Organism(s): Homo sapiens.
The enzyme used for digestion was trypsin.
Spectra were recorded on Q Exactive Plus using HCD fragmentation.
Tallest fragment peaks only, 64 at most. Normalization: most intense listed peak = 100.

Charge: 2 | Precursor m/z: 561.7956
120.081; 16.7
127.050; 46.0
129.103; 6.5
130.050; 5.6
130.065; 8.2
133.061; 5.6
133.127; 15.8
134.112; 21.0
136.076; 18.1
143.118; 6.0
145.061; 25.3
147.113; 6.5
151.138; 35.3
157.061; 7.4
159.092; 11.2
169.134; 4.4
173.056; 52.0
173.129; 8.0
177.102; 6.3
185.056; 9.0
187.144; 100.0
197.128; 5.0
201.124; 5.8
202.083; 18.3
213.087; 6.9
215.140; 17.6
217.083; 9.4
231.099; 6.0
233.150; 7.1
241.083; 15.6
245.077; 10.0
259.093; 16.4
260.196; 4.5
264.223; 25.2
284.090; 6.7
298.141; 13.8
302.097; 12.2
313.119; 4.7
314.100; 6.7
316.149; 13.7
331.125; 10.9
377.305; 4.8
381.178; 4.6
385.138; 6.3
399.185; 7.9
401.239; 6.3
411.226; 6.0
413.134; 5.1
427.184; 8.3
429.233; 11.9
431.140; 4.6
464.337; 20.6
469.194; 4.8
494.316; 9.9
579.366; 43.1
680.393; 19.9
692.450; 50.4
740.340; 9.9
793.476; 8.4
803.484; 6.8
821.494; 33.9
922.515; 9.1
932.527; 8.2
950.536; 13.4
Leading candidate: GDEELDSLIK(+4.03)
Confidence in the match: 99%
Modifications: a SILAC label on K10 | Molecular formula: C47H75[2H]4N11O20 | Theoretical neutral mass: 1121.5754 Da | Precursor error: +1.1 ppm | Residues the ladder does not order: G1-D2
Peak labels: 133.127 = y(1)-H2O, 134.112 = y(1)-NH3, 145.061 = a(2), 151.138 = y(1), 173.056 = b(2), 264.223 = y(2), 284.090 = b(3)-H2O, 298.141 = LDS-H2O internal, 302.097 = b(3), 316.149 = LDS internal, 377.305 = y(3), 413.134 = b(4)-H2O, 429.233 = LDSL internal, 431.140 = b(4), 464.337 = y(4), 579.366 = y(5), 692.450 = y(6), 803.484 = y(7)-H2O, 821.494 = y(7), 932.527 = y(8)-H2O, 950.536 = y(8)